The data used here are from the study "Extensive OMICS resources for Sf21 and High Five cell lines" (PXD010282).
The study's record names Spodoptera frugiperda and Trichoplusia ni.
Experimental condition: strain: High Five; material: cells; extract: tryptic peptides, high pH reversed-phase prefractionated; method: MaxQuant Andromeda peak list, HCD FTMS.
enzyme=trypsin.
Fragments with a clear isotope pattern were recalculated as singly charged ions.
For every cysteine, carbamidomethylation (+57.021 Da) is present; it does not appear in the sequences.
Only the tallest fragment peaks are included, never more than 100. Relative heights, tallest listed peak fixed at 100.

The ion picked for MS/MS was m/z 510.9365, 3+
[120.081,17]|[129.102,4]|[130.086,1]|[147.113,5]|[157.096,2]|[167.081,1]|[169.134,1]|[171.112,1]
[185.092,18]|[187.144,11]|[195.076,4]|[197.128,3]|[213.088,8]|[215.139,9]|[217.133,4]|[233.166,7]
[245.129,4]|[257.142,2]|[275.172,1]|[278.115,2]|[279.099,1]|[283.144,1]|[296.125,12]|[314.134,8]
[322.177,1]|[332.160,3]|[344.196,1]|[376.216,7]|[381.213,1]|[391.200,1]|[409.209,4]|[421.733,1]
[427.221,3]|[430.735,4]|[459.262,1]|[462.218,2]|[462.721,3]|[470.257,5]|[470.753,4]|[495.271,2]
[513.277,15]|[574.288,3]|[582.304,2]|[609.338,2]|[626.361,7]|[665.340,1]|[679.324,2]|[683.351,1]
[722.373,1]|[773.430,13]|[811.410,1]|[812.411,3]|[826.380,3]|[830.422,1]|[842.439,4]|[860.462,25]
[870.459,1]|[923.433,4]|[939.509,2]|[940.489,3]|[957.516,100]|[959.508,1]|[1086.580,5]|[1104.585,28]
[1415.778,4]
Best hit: DPTLFPSFIHTQK, 0.99
Modifications: none
Calculated mass: 1529.7878 Da
Error: -0.1 ppm
Bond coverage: 12 of 12
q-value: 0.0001
Source protein: Catalase (LOC113495760, A0A7E5VQN8)
Order taken from the database: none
Explained peaks: 120.081 [imm(F)], 129.102 [y1-H2O], 130.086 [y1-NH3], 147.113 [y1], 185.092 [a2], 187.144 [internal TL-CO], 195.076 [b2-H2O], 197.128 [internal TL-H2O], 213.088 [b2], 215.139 [internal TL], 217.133 [internal FP-CO], 245.129 [internal FP], 257.142 [y4^2+], 275.172 [y2], 296.125 [b3-H2O], 314.134 [b3], 332.160 [internal FPS], 376.216 [y3], 409.209 [b4-H2O], 421.733 [y7-H2O^2+], 427.221 [b4], 430.735 [y7^2+], 459.262 [internal PTLF], 470.257 [y8-H2O^2+], 470.753 [y8-NH3^2+], 495.271 [y4-H2O], 513.277 [y4], 574.288 [b5], 582.304 [internal PSFIH], 609.338 [y10^2+], 626.361 [y5], 683.351 [internal PSFIHT], 773.430 [y6], 860.462 [y7], 939.509 [y8-H2O], 940.489 [y8-NH3], 957.516 [y8], 1086.580 [y9-H2O], 1104.585 [y9], 1415.778 [y12]